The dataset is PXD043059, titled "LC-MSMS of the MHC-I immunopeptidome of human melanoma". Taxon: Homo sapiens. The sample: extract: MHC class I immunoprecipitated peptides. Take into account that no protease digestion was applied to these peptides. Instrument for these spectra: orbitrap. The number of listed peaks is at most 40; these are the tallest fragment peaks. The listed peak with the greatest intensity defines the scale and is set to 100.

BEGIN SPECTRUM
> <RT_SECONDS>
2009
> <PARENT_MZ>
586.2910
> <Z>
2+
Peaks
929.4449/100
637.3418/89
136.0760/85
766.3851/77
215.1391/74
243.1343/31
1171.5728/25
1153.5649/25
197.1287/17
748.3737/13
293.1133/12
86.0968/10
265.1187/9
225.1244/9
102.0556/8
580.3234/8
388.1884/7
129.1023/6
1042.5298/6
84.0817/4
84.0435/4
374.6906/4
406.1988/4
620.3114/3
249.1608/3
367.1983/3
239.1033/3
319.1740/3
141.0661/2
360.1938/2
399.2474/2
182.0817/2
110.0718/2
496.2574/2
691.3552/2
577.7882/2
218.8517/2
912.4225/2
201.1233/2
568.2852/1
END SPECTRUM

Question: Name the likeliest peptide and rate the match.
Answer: ELYEGGRKGY
Confidence in the match: very high, 99%

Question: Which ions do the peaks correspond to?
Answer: y1 (182.0817); y2 (239.1033); y3 (367.1983); y5 (580.3234); y6 (637.3418); y6(2+) (319.1740); y7 (766.3851); y8 (929.4449); y9 (1042.5298); b2 (243.1343); b3 (406.1988); y6-NH3 (620.3114); y7-H2O (748.3737); y7-H2O(2+) (374.6906); y8-NH3 (912.4225); b2-H2O (225.1244); b3-H2O (388.1884); a1 (102.0556); a2 (215.1391); precursor (1171.5728); int. YE-CO (265.1187); int. YE (293.1133); int. GGRK (399.2474); imm E-H2O (84.0435); imm K-NH3 (84.0817); imm L/I (86.0968); imm Y (136.0760)